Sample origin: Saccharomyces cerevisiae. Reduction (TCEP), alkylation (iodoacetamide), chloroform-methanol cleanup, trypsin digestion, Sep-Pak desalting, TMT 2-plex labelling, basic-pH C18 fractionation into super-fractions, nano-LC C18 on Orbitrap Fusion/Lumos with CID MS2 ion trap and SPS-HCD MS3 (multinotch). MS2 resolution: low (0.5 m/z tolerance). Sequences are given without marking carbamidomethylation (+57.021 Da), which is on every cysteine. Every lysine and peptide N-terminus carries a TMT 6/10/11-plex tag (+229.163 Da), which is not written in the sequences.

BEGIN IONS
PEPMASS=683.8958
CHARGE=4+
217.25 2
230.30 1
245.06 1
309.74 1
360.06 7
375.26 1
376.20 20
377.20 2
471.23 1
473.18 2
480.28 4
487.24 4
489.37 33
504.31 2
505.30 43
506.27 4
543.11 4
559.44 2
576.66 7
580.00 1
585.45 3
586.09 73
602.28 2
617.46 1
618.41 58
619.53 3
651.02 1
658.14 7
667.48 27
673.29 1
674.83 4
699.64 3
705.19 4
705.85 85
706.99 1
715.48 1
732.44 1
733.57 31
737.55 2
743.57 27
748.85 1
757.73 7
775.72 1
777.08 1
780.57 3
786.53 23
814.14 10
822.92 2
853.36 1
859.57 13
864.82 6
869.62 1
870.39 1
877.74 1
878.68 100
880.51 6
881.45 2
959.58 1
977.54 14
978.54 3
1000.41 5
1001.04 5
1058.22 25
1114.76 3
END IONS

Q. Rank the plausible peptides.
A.
1. KLTCRPGLELEPFDLEK, probability 0.99

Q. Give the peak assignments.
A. [(376.20, "y(1)"), (377.20, "y(1) isotope"), (487.24, "y(2)-H2O"), (489.37, "y(6)(2+)"), (505.30, "y(2)"), (506.27, "y(2) isotope"), (586.09, "b(11)(3+)"), (618.41, "y(3)"), (619.53, "y(3) isotope"), (667.48, "b(13)(3+)"), (674.83, "y(9)(2+)"), (705.85, "b(14)(3+)"), (733.57, "y(4)"), (743.57, "b(15)(3+)"), (757.73, "b(9)(2+)"), (786.53, "b(16)(3+)"), (814.14, "b(10)(2+)"), (878.68, "b(11)(2+)"), (880.51, "y(5)"), (881.45, "y(5) isotope"), (977.54, "y(6)"), (978.54, "y(6) isotope"), (1001.04, "b(13)(2+)"), (1058.22, "b(14)(2+)"), (1114.76, "b(15)(2+)")]

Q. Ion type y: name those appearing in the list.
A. y1, y2, y3, y4, y5, y6 and y9.

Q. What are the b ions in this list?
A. b9, b10, b11, b13, b14, b15 and b16.

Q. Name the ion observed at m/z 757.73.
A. m/z 757.73: b(9)(2+), the first 9 residues (KLTCRPGLE), charge 2+.

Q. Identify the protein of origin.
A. Pyruvate carboxylase 1 (PYC1, P11154), residues 964 to 980 (not unique: other genes encoding it, 1).